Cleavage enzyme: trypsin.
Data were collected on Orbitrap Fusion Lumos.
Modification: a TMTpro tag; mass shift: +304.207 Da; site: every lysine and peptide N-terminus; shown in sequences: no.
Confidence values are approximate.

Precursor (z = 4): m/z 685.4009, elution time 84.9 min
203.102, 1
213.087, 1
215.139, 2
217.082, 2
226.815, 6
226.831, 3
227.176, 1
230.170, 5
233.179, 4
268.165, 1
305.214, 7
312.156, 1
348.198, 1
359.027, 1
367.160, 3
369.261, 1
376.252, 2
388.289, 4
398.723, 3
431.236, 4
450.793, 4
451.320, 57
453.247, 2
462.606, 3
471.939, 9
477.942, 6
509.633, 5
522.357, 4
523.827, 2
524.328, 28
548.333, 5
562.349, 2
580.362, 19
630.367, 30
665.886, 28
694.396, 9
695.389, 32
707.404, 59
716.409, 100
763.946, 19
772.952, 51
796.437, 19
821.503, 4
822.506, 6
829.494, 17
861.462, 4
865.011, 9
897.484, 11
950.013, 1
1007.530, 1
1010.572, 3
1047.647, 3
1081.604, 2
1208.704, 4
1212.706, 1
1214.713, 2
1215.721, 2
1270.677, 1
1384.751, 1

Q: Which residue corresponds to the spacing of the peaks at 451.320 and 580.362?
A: The distance between the peaks is 129.042, which fits the residue mass of glutamate (E), 129.043.

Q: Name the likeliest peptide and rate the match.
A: {"KYFPDATILALTTN(deam)EK": "99%"}

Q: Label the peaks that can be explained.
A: 203.102 (internal TT), 213.087 (internal PD), 215.139 (internal TI), 217.082 (internal TN(deam)), 227.176 (internal IL), 305.214 (cleaved tag), 348.198 (y3^2+), 369.261 (b1^2+), 398.723 (y4^2+), 450.793 (b2^2+), 451.320 (y1), 524.328 (b3^2+), 562.349 (y2-H2O), 580.362 (y2), 630.367 (b5^2+), 665.886 (b6^2+), 695.389 (y3), 707.404 (b7-H2O^2+), 716.409 (b7^2+), 763.946 (b8-H2O^2+), 772.952 (b8^2+), 796.437 (y4), 829.494 (b9^2+), 865.011 (b10^2+), 897.484 (y5), 1010.572 (y6), 1047.647 (b3), 1081.604 (y7)

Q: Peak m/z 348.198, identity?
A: That peak, m/z 348.198, is y3^2+: the last 3 residues (NEK), charge 2+.